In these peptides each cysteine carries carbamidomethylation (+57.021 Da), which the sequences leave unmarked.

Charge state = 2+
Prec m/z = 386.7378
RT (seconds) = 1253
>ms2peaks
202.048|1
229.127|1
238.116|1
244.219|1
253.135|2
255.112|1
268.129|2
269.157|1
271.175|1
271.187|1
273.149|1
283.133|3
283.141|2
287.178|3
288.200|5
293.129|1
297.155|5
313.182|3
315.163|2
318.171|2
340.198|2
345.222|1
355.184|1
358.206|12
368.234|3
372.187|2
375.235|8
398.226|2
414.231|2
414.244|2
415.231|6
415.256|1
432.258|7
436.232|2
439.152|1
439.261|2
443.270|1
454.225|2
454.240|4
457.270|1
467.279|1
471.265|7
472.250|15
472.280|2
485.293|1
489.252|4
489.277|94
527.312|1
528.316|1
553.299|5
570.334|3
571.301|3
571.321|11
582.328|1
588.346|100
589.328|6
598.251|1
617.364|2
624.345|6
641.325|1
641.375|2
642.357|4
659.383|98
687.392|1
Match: IAVGGSLR
Probability: 99%
Close rivals: none found
Mods: none
Cleavages seen: 6 of 7
Protein: TonB-dependent receptor (CCNA_03249, A0A0H3CBW4)
Location: 523-530
Organism: Caulobacter vibrioides
Precursor neutral mass: 771.461 Da
Ions assigned:
y2-NH3 271.175
y2 288.200
int(GGSL) 315.163
y3-NH3 358.206
y3 375.235
y4-H2O 414.244
y4-NH3 415.231
y4 432.258
y5-H2O 471.265
y5-NH3 472.250
y5 489.277
y6-H2O 570.334
y6-NH3 571.321
y6 588.346
y7-H2O 641.375
y7-NH3 642.357
y7 659.383

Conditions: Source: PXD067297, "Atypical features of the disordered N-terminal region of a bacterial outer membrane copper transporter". Organism: Caulobacter vibrioides NA1000. Sample conditions: strain: NA1000; medium: PYE. The sample was digested using trypsin. These spectra were measured on timsTOF Pro.